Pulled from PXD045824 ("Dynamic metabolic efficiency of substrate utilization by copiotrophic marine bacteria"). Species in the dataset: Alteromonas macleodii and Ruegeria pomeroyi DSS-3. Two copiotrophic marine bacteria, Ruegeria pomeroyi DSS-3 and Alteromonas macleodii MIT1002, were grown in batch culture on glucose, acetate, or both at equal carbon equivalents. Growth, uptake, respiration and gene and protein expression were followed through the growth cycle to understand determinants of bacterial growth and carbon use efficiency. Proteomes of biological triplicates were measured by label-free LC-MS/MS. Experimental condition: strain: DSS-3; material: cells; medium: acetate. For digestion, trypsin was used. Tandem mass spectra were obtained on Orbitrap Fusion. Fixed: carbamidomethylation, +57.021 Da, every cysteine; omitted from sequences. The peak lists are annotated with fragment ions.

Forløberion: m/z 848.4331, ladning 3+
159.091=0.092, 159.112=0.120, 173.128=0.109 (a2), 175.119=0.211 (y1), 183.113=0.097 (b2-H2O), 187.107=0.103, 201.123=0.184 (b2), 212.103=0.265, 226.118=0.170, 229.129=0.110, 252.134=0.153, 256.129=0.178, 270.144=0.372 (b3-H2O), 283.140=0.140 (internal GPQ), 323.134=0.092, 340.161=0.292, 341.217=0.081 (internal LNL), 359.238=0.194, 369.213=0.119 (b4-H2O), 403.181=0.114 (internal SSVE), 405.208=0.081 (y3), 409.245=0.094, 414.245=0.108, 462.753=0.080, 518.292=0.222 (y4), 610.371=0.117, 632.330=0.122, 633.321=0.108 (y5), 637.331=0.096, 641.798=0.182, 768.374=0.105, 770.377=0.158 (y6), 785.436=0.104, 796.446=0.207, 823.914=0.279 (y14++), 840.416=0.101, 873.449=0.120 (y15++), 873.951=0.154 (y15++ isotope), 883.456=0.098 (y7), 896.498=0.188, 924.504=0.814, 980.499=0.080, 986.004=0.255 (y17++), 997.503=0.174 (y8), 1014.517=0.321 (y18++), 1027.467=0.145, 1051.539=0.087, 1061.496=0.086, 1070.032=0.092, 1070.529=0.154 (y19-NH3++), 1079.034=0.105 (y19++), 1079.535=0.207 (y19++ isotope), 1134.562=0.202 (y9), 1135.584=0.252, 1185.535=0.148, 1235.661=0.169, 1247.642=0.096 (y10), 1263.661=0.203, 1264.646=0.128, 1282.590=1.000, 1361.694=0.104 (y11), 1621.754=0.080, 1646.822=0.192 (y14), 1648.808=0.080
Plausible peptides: {"ISSVEGPQVGDLNLHNLHDLTER": "99%"}
Formula: C108H175N33O38 | Theoretical neutral mass: 2542.2776 Da | Error: -0.0 ppm | Intensity explained: 40% | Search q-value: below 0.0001 | Protein's organism: Ruegeria pomeroyi | Residues whose order the peaks leave open: I1-S2, S3-V4, P7-Q8, G10-L12, T21-E22